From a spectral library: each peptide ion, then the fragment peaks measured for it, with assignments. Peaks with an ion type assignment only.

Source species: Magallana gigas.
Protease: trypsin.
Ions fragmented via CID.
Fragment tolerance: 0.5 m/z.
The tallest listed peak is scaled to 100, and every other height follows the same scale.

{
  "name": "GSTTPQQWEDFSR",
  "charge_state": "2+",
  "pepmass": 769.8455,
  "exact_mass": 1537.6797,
  "productMz": [262.21, 329.16, 347.17, 409.28, 524.36, 596.97, 647.50, 653.41, 682.34, 689.03, 697.91, 700.25, 760.94, 839.48, 840.45, 868.38, 886.49, 950.47, 967.49, 968.52, 997.42, 1015.43, 1095.60, 1130.47, 1192.59, 1193.58, 1277.45, 1293.64, 1364.52],
  "height": [4, 11, 4, 9, 13, 90, 40, 13, 5, 16, 12, 5, 15, 21, 3, 3, 3, 3, 11, 2, 4, 4, 4, 6, 100, 22, 2, 5, 2],
  "ann": ["y2", "b4-18", "b4", "y3", "y4", "y9(2+)", "y10(2+)", "y5", "b7-18", "y11-18(2+)", "y11(2+)", "b7", "prec-18(2+)", "y6", "y6 13C", "b8-18", "b8", "y7-17", "y7", "y7 13C", "b9-18", "b9", "y8", "b10", "y9", "y9 13C", "b11", "y10", "b12"]
}
Assignment confidence: firm, 99%